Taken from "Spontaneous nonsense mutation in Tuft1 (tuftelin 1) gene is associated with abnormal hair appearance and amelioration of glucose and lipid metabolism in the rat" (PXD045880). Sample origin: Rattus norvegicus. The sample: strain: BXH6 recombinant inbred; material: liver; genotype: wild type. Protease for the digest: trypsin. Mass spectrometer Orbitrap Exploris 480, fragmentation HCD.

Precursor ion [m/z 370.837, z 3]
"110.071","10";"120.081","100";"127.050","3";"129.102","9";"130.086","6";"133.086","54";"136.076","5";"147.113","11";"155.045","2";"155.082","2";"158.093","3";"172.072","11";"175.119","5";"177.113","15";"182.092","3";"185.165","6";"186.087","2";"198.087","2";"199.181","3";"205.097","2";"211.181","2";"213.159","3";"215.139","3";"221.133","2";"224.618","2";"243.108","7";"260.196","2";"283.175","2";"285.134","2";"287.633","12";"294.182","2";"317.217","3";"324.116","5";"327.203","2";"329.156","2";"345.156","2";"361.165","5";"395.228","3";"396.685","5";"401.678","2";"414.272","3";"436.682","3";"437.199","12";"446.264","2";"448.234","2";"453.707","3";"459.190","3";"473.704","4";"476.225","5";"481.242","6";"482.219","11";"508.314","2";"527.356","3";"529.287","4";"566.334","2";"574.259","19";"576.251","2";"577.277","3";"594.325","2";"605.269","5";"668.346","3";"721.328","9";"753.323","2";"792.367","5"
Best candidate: FGNAFHLC[Methylthio]R
ID confidence: almost certain, 99%
Other possibilities: -
Molecular formula: C49H71N15O11S2 | Share of listed intensity explained: 53% | Protein match: Pre-mRNA-processing-splicing factor 8 (Prpf8, G3V6H2) | Protein's organism: Rattus norvegicus | Precursor neutral mass: 1109.489 Da
Fragment assignments: [(110.07, "Imm-H"), (120.08, "Imm-F"), (158.09, "y_1-NH3"), (172.07, "internal GN"), (175.12, "y_1"), (186.09, "internal NA"), (205.10, "b_2"), (243.11, "internal GNA"), (285.13, "internal FH"), (287.63, "y_4++"), (324.12, "y_2"), (361.17, "y_5++"), (396.69, "y_6++"), (437.20, "y_3"), (453.71, "y_7++"), (473.70, "y_8-NH3++"), (482.22, "y_8++"), (574.26, "y_4"), (721.33, "y_5"), (792.37, "y_6")]